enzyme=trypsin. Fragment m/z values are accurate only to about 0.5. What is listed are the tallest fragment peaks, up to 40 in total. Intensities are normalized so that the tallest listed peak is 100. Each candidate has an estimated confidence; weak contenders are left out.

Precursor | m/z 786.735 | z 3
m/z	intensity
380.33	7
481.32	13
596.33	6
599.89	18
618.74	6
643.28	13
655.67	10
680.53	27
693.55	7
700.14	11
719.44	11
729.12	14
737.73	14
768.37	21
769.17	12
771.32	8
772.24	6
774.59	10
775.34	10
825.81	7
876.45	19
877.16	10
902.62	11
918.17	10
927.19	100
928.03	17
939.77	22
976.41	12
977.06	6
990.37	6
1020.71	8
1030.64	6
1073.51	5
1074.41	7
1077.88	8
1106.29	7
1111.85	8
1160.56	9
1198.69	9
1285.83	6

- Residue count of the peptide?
  Residues: 24.

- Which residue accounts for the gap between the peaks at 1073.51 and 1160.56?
  The observed gap, 87.05, agrees with the residue mass of serine (S), 87.03.

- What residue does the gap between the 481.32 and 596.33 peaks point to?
  Peak-to-peak difference 115.01; matches aspartate (D), residue mass 115.03.

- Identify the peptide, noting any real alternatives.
  * FGDSVTTDHISPAGAIGK[Label:13C(6)15N(2)]DTPAGK[Label:13C(6)15N(2)] (99%)

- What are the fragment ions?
    927.19 y19++
  939.77 b19++
  768.37 y16++
  876.45 y18++
  599.89 y13++
  729.12 b15++
  643.28 y14++
  481.32 y5+
  976.41 y20++
  700.14 y15++
  902.62 y9+
  918.17 y19-H2O++
  1198.69 y13+
  1160.56 b11+
  1077.88 y22++
  1106.29 y23++
  693.55 b14++
  1074.41 b22++
  825.81 y17++
  380.33 y4+
  1285.83 y14+
  990.37 b20++
  1030.64 y11+
  618.74 y19+++
  596.33 y6+
  1073.51 b10+

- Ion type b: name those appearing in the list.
  b10, b11, b14, b15, b19, b20 and b22.

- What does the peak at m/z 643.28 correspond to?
  Assignment for m/z 643.28: y14++, i.e. the last 14 residues (SPAGAIGKDTPAGK), charge 2+.